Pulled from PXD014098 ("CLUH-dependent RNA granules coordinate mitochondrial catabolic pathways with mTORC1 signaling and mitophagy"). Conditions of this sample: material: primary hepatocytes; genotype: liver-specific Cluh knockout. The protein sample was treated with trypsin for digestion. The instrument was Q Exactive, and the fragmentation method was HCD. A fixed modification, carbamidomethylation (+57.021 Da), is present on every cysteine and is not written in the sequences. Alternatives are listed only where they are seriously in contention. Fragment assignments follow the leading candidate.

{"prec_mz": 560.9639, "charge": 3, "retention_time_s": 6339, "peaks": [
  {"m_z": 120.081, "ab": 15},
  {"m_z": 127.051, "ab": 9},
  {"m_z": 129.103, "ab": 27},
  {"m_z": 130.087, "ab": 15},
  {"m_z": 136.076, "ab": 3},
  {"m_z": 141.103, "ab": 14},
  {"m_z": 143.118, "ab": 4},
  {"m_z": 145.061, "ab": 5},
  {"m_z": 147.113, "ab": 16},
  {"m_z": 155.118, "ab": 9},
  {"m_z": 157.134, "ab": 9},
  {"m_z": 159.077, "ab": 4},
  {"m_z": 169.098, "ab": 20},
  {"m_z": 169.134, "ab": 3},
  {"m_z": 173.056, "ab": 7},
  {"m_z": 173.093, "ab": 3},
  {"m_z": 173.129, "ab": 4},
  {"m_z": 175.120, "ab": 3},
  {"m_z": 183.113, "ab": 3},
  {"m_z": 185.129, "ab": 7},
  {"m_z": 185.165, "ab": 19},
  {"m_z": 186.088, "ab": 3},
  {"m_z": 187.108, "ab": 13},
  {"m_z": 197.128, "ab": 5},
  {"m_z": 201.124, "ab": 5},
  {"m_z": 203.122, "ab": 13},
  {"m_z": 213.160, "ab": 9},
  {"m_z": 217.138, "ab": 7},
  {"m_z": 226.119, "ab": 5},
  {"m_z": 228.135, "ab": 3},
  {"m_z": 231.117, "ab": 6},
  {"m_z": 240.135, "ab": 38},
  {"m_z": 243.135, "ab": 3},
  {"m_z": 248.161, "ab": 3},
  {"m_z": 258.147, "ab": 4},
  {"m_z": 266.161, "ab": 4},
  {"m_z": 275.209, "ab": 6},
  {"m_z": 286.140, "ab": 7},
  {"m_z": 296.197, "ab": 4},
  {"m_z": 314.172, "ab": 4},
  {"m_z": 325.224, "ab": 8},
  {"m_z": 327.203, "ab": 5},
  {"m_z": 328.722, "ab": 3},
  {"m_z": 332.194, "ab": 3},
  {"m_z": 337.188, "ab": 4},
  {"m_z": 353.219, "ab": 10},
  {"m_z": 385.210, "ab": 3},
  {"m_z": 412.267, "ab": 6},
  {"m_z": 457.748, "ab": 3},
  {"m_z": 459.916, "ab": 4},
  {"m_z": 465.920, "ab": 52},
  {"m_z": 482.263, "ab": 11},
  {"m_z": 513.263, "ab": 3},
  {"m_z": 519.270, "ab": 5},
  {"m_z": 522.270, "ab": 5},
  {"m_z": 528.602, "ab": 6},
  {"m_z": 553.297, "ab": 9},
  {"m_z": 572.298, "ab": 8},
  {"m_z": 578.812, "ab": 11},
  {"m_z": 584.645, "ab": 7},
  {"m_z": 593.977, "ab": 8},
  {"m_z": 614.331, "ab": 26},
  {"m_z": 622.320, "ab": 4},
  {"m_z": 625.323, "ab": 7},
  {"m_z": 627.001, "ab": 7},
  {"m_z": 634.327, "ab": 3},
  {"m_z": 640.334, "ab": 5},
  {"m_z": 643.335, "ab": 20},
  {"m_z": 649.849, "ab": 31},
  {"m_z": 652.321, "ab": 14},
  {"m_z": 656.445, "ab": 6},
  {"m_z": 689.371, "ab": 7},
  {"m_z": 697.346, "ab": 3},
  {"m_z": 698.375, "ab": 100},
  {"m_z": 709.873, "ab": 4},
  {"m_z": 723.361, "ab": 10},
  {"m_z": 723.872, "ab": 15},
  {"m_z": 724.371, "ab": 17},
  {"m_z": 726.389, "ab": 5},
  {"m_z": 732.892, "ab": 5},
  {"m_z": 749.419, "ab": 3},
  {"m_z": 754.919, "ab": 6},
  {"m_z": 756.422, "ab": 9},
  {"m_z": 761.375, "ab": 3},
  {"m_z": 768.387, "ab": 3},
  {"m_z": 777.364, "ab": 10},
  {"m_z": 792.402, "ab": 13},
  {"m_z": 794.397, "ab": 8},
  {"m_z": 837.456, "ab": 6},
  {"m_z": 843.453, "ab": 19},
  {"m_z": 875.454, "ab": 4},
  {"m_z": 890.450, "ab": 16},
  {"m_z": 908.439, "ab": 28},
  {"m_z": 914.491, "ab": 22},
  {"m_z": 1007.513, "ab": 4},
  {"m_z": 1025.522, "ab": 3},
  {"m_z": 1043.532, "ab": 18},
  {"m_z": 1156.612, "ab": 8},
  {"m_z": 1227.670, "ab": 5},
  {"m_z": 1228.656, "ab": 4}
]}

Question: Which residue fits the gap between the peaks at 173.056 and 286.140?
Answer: Delta = 113.084; match: leucine or isoleucine (L/I) (residue mass 113.084).

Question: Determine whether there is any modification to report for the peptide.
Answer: Negative.

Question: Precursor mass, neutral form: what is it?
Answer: 1679.870 Da, calculated as (m/z − 1.00728) × 3.

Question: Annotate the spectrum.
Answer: y1 +K 147.113 | y2 +K 275.209 | y3 +H 412.267 | y4 +C 572.298 | y5 +A 643.335 | y6 +I 756.422 | y7 +S 843.453 | y8 +A 914.491 | y8²⁺ 457.748 | y9 +E 1043.532 | y9²⁺ 522.270 | y10 +L 1156.612 | y10²⁺ 578.812 | y11²⁺ +A 614.331 | y12²⁺ +A 649.849 | y13²⁺ +P 698.375 | y13³⁺ 465.920 | y14²⁺ +L 754.919 | b2 +GD 173.056 | b3 +L 286.140 | y1-H2O 129.103 | y1-NH3 130.087 | y9-H2O 1025.522 | y9-H2O²⁺ 513.263 | y13-H2O²⁺ 689.371 | a2 145.061 | a3 258.147 | int. PAA 240.135 | int. ALE 314.172 | int. LPAA 353.219 | int. AALE 385.210 | int. PAALE 482.263 | int. PAALEA 553.297

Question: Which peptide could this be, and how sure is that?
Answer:
#1 GDLPAALEASIACHKK	very strong, 99%